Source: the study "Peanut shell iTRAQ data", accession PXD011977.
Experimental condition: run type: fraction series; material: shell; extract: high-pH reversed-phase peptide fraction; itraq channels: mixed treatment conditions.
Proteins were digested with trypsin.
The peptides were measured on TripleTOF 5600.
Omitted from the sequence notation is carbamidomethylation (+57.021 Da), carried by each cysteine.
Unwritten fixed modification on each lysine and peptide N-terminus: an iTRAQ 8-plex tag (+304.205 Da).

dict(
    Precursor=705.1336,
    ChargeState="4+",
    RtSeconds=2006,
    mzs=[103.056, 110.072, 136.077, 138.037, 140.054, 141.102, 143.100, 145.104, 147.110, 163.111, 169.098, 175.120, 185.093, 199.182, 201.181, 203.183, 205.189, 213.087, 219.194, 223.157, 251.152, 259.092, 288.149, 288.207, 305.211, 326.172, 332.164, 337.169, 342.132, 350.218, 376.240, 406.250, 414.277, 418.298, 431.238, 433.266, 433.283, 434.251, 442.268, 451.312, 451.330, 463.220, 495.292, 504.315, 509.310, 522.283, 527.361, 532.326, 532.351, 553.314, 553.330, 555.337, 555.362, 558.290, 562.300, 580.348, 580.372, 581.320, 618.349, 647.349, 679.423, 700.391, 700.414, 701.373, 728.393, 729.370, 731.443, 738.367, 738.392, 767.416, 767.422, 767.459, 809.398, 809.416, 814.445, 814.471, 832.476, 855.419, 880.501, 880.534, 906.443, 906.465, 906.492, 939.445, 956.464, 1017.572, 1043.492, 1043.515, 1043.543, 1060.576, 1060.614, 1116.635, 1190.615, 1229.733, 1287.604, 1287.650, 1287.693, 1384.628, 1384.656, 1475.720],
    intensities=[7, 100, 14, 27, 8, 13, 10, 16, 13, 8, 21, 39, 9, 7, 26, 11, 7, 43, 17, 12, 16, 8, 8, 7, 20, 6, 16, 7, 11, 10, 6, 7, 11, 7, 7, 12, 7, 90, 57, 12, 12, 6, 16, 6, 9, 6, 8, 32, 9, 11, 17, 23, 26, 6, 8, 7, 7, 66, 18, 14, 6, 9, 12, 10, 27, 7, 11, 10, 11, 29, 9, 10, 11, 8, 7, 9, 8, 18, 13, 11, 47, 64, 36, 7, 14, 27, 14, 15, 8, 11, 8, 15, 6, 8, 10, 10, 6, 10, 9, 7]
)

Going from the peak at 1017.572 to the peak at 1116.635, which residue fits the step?
The residue mass of valine (V) is 99.068, which matches the gap of 99.063.

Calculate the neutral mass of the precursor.
Multiplying (m/z − 1.00728) by 4 gives a neutral mass of 2816.505 Da.

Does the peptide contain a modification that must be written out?
No, none to report.

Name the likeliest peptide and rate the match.
HIPDLHVLISTPFHPAYVTAER
Probability correct: 99%

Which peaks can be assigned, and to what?
110.07 imm H
136.08 imm Y
175.12 y1
305.21 cleaved tag
326.17 internal IPD
350.22 internal LHV
414.28 a1
442.27 b1
527.36 a2
555.36 b2
558.29 y5-17
562.30 internal PDLHV
729.37 y13-18^2
738.37 y6
767.42 b4
809.42 y7
814.47 b12^2
880.53 b5
906.47 y8
1017.57 b6
1043.52 y9
1116.64 b7
1190.62 y10
1229.73 b8
1287.65 y11
1475.72 y13

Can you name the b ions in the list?
b1, b2, b4, b5, b6, b7, b8 and b12.